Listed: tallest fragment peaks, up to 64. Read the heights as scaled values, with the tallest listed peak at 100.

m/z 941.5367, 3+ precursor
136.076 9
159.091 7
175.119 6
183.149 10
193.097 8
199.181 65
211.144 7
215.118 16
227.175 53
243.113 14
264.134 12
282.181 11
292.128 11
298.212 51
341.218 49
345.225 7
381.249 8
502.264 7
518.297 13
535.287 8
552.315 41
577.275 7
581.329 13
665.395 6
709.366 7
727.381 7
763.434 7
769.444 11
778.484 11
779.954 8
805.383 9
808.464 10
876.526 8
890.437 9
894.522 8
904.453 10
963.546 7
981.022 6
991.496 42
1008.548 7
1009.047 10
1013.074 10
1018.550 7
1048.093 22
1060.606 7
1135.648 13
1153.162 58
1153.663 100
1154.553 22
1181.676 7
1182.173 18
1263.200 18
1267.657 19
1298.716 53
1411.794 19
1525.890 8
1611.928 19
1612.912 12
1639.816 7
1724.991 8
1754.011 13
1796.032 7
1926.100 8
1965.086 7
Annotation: none
Best hit: unknown

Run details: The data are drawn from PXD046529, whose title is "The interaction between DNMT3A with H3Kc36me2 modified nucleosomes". The sample under study is from Homo sapiens. Recorded for this sample: material: recombinant DNMT3A1 (1-427) in complex with H3Kc36me2 nucleosomes; treatment: EDC/sulfo-NHS cross-linking; extract: gel bands above DNMT3A1 1-427, tryptic digest. Digestion: trypsin. Spectrometer: Orbitrap Fusion Lumos.